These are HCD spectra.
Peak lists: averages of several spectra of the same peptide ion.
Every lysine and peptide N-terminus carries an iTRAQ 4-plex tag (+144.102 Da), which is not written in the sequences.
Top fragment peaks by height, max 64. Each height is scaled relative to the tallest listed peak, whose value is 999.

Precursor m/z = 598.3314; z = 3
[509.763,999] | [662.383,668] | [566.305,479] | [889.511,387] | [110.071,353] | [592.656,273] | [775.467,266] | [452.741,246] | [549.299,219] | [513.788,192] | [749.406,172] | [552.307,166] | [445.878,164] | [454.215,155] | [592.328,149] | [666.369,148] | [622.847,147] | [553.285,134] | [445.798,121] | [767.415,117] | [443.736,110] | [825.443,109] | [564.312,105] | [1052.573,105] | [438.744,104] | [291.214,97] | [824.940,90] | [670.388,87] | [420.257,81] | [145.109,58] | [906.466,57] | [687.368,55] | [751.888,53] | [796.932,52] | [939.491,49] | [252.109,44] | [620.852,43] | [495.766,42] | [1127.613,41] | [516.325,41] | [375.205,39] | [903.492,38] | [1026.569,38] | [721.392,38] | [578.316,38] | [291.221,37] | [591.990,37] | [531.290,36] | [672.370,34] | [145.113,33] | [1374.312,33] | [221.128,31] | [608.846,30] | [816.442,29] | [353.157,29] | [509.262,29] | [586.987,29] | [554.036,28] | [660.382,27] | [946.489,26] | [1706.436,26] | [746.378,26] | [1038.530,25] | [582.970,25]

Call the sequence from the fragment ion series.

Precursor (3+) at m/z 598.3314: neutral mass 1791.972 Da.

y ions in order from the C-terminus, measured from water plus a proton (19.018):
y1 291.214: +272.196 = K(+144.10)
y2 420.257: +129.043 = E
y3 549.299: +129.042 = E
y4 662.383: +113.084 = L/I
y5 775.467: +113.084 = L/I
y6 889.511: +114.044 = N
y7 1026.569: +137.058 = H
y8 1127.613: +101.044 = T
Delta mass, final y ion to intact peptide (MH+): 665.37 = a gap, left open

Beginning at a proton (1.007), read the b ions from the N-terminus:
b 454.215: +453.208 = a gap, left open
b 553.285: +99.070 = V
b 666.369: +113.084 = L/I
b 767.415: +101.046 = T

That gives [453.208]VLTHNLLEEK; these steps do not settle the rest. I and L are not distinguished.

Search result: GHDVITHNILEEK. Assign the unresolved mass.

453.208 = [+144.1021]-GHD (calculated 453.209)
The whole peptide comes to 1791.972 Da, against 1791.972 measured.

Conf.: 99%
Annotation:
y1 291.214
y2 420.257
y3 549.299
y4 662.383
y5 775.467
y6 889.511
y7 1026.569
y7^2 513.788
y8 1127.613
y8^2 564.312
y9^2 620.852
y10^2 670.388
b3 454.215
b4 553.285
b5 666.369
b6 767.415
b7^2 452.741
b8^2 509.763
b9^2 566.305
b10^2 622.847
b11^2 687.368
b12^2 751.888
y3-H2O 531.290
b6-H2O 749.406
b6-H2O^2 375.205
b7-H2O^2 443.736
precursor-H2O^3 592.328
precursor-NH3^3 592.656
internal HN 252.109
internal THN 353.157
imm(H) 110.071
cleaved tag 145.109